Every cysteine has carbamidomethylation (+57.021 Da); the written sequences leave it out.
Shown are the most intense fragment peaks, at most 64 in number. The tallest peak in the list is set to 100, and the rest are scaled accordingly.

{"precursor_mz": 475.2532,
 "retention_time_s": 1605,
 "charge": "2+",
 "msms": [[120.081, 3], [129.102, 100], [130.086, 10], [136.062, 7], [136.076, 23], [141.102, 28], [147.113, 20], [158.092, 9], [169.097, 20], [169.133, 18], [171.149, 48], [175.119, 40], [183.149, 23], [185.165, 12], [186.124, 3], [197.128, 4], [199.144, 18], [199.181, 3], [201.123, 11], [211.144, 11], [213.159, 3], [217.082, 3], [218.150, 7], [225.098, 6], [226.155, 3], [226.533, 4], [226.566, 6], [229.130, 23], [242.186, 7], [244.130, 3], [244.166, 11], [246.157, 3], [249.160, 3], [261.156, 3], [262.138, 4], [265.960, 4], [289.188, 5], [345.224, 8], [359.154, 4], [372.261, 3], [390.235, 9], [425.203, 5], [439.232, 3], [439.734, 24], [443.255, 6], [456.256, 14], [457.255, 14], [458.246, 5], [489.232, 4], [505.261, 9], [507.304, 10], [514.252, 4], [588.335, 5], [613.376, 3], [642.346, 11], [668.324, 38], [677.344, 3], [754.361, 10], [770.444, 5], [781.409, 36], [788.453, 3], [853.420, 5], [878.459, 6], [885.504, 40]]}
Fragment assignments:
129.102	y1-H2O
668.324	y6
781.409	y7
141.102	a2
439.734	y8^2+
136.076	imm. Y
169.097	b2
147.113	y1
201.123	y2-NH3
130.086	y1-NH3
390.235	y4
505.261	y5
218.150	y2
878.459	y8
289.188	y3
489.232	int(PLYD)
359.154	int(DTAA)
244.130	y5-H2O^2+
Best match: APLYDTAAK (confidence 0.99)
PTMs: none
Calculated mass: 948.4916 Da
Share of listed intensity explained: 45%
Bond coverage: 8 of 8
Protein: 5'-nucleotidase SurE (surE, H9UCY3)
Position in protein: 136-144
Measured neutral mass: 948.492 Da

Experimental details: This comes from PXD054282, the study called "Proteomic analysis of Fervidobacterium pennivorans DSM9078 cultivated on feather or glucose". The sample derives from Fervidobacterium pennivorans DSM 9078. Recorded for this sample: strain: DSM 9078; genome: CP003260. Proteolytic enzyme: trypsin. Data acquired on Orbitrap Exploris 480.